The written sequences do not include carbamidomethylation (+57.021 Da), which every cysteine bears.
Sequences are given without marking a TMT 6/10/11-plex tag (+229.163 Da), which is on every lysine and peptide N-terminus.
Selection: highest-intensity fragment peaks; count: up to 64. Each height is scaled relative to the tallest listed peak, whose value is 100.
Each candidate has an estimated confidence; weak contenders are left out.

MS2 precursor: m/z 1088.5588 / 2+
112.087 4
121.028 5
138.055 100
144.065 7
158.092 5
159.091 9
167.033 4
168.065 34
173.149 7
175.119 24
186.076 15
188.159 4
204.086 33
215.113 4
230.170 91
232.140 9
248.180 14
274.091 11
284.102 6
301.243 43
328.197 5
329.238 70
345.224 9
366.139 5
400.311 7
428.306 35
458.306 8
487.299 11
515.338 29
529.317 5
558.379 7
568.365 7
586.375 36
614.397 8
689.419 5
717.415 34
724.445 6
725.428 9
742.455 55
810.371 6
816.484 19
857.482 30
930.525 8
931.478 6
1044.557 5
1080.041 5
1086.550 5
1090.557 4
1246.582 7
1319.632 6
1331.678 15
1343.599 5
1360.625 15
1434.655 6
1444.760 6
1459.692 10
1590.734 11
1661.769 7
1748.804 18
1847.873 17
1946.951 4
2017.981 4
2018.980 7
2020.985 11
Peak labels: 175.119: y1 +R; 232.140: y2 +G; 345.224: y3 +L; 458.306: y4 +L; 614.397: y6 +GV; 742.455: y7 +Q; 857.482: y8 +D; 1086.550: y10 +ND; 1246.582: y11 +C; 1360.625: y12 +N; 1459.692: y13 +V; 1590.734: y14 +M; 1661.769: y15 +A; 1748.804: y16 +S; 1847.873: y17 +V; 329.238: b1 +V; 428.306: b2 +V; 515.338: b3 +S; 586.375: b4 +A; 717.415: b5 +M; 816.484: b6 +V; 930.525: b7 +N; 1090.557: b8 +C; 1319.632: b10 +ND; 1434.655: b11 +D; 158.092: y1-17; 215.113: y2-17; 328.197: y3-17; 725.428: y7-17; 1343.599: y12-17; 568.365: b4-18; 301.243: a1; 400.311: a2; 558.379: a4; 689.419: a5; 1080.041: precursor-17^2+; 112.087: immonium R-17; 230.170: whole tag
Leading candidate: VVSAMVNCNDDQGVLLGR
Confidence: 99%
Competing matches: none found
Modified residues: only the fixed ones | Intensity explained: 67% | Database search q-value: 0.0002 | Protein's organism: Mus musculus

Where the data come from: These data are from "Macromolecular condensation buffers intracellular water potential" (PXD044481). This one is from Mus musculus. Primary mouse lung fibroblasts were adapted for two weeks to different temperatures and medium osmolarities to study proteome and phosphoproteome adaptation to changes in water potential. Ten samples (five conditions in duplicate) were TMT-labelled, pooled and fractionated. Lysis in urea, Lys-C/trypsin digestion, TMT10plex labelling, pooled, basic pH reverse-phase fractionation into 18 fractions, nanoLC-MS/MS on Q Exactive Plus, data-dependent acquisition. Sample conditions: material: primary lung fibroblasts; tmt channels: control, hypoosmotic, hyperosmotic, low temperature, high temperature (duplicates) mixed in one run. Digested with trypsin. The spectra were recorded with HCD fragmentation.